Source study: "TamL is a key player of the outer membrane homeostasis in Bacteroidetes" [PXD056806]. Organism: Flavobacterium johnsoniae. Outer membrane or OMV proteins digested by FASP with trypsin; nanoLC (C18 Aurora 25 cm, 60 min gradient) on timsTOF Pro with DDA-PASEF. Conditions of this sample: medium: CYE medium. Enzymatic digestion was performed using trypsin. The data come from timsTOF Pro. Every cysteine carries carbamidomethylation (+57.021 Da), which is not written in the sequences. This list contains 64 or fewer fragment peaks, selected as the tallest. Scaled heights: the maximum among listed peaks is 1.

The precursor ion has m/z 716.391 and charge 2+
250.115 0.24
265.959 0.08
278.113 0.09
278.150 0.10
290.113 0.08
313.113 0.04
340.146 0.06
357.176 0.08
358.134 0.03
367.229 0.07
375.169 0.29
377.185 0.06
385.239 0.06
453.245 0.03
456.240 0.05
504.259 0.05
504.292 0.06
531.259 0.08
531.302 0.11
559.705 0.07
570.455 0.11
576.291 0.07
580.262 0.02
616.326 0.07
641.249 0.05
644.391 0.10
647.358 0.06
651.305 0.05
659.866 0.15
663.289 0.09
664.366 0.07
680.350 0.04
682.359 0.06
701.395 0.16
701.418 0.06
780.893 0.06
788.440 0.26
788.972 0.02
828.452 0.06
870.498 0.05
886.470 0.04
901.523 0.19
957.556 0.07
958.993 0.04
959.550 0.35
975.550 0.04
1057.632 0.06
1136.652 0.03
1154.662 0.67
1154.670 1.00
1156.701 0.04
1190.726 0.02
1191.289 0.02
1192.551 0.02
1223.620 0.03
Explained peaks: 531.30 (y4); 644.39 (y5 +I); 701.42 (y6 +G); 788.44 (y7 +S); 901.52 (y8 +L); 1057.63 (y10 +VG); 1154.67 (y11 +P); 278.11 (b2 +NY); 375.17 (b3 +P); 531.26 (b5 +VG); 1136.65 (y11-H2O); 358.13 (b3-NH3); 250.12 (a2)
First choice: NYPVGLSGIGLWR, 99%
Chemical formula: C67H102N18O17; Explained intensity: 43%; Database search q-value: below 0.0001; Source protein: LysM domain-containing protein (SAMN05444388_103230, A0A1M5KVG6); Location: 140-152; Organism: Flavobacterium johnsoniae; Precursor neutral mass: 1430.767 Da